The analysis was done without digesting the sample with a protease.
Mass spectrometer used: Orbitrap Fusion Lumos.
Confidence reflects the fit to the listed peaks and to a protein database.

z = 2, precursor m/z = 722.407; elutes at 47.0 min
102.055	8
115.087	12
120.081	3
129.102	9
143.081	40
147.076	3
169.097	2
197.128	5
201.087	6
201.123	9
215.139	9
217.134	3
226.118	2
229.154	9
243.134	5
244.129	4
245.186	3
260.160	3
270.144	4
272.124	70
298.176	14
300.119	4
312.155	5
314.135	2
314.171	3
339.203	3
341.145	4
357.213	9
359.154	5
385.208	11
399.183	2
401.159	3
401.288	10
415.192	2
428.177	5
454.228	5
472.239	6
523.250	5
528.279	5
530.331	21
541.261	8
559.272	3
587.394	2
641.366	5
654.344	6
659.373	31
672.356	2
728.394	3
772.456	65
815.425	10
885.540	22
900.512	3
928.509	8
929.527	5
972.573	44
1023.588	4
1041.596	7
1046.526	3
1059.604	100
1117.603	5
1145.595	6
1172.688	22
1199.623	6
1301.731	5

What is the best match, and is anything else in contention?
1) AAEISSILEERIL | very strong, 99%

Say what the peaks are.
102.055 immonium E
115.087 a(2)
143.081 b(2)
201.087 int(AE)
201.123 int(IS)
215.139 int(EI-CO)
243.134 int(EI)
244.129 a(3)
245.186 y(2)
272.124 b(3)
314.171 int(AEI)
357.213 a(4)
385.208 b(4)
401.288 y(3)
415.192 int(EER)
454.228 b(5)-H2O
472.239 b(5)
528.279 int(LEER)
530.331 y(4)
541.261 b(6)-H2O
559.272 b(6)
641.366 y(5)-H2O
654.344 b(7)-H2O
659.373 y(5)
672.356 b(7)
772.456 y(6)
885.540 y(7)
972.573 y(8)
1041.596 y(9)-H2O
1059.604 y(9)
1172.688 y(10)
1199.623 b(11)
1301.731 y(11)